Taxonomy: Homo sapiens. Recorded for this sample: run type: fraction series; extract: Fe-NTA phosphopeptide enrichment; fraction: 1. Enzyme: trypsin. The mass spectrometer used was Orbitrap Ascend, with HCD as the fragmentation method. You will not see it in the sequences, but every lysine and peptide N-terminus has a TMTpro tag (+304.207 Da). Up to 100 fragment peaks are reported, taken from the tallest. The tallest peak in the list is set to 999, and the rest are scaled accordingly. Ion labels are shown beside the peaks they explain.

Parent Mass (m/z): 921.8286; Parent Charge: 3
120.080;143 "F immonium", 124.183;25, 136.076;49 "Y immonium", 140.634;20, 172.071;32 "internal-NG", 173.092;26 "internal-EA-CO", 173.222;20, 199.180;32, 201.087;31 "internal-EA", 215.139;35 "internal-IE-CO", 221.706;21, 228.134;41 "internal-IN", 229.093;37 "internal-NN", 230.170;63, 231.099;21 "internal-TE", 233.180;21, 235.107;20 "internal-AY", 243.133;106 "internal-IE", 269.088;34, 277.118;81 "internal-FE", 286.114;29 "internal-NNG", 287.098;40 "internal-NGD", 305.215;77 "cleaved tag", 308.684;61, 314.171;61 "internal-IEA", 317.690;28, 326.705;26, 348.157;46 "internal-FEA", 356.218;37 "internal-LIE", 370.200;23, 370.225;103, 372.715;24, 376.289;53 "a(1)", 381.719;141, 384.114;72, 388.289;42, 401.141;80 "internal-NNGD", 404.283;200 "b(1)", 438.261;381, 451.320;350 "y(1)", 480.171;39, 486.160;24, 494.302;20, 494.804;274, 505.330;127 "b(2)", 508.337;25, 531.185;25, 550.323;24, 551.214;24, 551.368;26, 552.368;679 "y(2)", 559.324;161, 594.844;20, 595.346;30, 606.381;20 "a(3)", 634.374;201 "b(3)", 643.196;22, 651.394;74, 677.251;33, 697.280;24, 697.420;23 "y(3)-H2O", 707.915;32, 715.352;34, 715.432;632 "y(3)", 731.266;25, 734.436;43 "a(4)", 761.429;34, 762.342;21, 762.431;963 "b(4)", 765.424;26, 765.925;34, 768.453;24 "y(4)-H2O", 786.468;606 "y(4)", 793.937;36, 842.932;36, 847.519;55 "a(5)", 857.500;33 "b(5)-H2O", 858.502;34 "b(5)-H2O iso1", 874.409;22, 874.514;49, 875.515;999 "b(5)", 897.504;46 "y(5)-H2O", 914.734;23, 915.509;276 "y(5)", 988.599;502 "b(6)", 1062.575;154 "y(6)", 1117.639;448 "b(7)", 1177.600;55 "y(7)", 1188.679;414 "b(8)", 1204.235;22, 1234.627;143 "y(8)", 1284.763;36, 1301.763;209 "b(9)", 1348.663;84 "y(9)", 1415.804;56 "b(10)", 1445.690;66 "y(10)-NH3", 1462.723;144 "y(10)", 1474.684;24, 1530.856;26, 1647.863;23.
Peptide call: VTEQLIEAINNGDFEAYTK (very strong, 99%)
PTMs: only the fixed ones
Theoretical neutral mass: 2762.4624 Da
Precursor mass error: +0.6 ppm
Share of listed intensity explained: 78%
Bond coverage: 18 of 18
Protein match: Calcium/calmodulin-dependent protein kinase type II subunit delta (CAMK2D, Q13557)
Residues: 353-371
Organism: Homo sapiens
Stretches of unproven order: none